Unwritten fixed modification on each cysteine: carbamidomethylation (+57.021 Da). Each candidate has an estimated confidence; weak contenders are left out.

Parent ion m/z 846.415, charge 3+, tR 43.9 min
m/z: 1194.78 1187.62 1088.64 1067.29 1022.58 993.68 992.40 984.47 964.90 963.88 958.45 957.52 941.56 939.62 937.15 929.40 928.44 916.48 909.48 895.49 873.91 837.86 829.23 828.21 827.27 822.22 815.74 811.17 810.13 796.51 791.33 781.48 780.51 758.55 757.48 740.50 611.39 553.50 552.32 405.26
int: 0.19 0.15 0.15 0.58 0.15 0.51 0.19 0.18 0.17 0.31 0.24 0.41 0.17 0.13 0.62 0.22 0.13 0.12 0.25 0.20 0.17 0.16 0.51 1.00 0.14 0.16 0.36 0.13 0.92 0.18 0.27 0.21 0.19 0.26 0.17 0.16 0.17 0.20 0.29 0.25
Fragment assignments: {"937.15": "b17^2+", "1067.29": "b19^2+", "993.68": "b18^2+", "957.52": "b9", "552.32": "y4", "791.33": "y13^2+", "758.55": "b14^2+", "909.48": "y7", "405.26": "y3", "958.45": "b9 iso1", "780.51": "y6", "757.48": "b7", "740.50": "b7-NH3", "1022.58": "y8", "1187.62": "b11", "1088.64": "b10"}
Potential peptides:
#1 LGNETELSIMVQEALEDLFEEK (confidence 90%)
PTMs: none
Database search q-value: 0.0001
Protein: ATP-dependent helicase/nuclease subunit A (addA, A0ABT5UPG0)
Order taken from the database: L1-L7, S8-I9, Q12-A14, E20-K22

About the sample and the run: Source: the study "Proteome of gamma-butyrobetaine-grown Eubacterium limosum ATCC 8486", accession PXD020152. Sample species: Eubacterium limosum. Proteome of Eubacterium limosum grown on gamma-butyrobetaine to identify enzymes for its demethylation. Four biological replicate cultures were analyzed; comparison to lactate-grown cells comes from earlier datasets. Experimental condition: strain: ATCC 8486; genome: CP019962.1; material: cells; treatment: gamma-butyrobetaine as growth substrate; dose: 50 mM; medium: defined anaerobic low salt medium. The sample was digested using trypsin. Instrument for these spectra: Orbitrap Fusion. Fragment tolerance: 0.5 m/z.